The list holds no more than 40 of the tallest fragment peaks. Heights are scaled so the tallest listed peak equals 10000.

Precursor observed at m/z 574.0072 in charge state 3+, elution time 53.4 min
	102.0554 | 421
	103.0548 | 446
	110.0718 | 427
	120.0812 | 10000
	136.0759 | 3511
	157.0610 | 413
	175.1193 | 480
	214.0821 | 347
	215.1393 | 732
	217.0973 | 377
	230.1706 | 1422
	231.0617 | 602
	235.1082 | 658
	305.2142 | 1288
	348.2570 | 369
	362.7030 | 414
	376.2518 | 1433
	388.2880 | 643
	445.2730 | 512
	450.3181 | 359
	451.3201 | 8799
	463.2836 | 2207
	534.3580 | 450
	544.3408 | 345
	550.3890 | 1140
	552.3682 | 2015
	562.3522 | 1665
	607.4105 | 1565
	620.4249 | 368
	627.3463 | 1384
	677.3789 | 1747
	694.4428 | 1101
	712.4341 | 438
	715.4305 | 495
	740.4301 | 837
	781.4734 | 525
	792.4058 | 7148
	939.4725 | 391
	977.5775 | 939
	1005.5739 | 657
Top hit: LEDLRIPPAYTK[TMTpro] (prob. 0.75)
Marked peaks: 102.06 is immonium E; 136.08 is immonium Y; 215.14 is a(2); 305.21 is whole tag; 451.32 is y(1); 534.36 is y(2)-H2O; 552.37 is y(2); 627.35 is b(5); 712.43 is a(6); 715.43 is y(3); 740.43 is b(6); 977.58 is a(9); 1005.57 is b(9)

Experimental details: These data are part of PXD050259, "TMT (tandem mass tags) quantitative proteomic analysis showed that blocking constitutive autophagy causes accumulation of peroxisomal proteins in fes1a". The material is from Arabidopsis thaliana. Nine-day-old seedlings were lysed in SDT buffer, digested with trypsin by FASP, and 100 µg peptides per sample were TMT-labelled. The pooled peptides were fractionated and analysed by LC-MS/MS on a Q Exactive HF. Conditions of this sample: material: seedlings; medium: MS solid medium. Digestion protease: trypsin. Data were collected with HCD fragmentation on Q Exactive HF.